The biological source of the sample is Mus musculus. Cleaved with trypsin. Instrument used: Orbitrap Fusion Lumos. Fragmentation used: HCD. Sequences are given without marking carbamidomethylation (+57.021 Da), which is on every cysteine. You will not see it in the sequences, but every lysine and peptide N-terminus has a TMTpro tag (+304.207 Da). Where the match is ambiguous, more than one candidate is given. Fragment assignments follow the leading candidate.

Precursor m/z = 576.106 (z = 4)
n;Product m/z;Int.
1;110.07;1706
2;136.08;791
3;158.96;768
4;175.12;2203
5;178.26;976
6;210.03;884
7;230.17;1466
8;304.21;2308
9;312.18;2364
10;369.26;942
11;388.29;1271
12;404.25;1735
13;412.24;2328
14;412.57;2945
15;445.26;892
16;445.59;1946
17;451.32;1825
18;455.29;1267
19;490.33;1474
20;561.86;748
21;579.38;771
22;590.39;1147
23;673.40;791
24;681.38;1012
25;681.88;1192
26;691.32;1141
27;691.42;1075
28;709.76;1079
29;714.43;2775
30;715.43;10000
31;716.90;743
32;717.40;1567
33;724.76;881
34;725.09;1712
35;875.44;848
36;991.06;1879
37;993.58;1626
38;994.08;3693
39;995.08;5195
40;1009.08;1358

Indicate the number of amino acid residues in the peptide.
A total of 12 residues.

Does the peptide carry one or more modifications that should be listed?
No, there is none to report.

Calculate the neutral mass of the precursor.
Take the m/z, subtract 1.00728, multiply what remains by 4, and you get 2300.395 Da.

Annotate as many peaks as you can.
y1 at 175.12, y2^2 at 304.21, y4^2 at 404.25, b1^2 at 369.26, b3^2 at 490.33, b5^2 at 590.39, b11^3 at 709.76, y10-18^2 at 717.40

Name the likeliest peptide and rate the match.
  KIEISVSEAEKR (very high)

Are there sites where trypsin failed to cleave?
Total missed: 2 (after K1 and K11).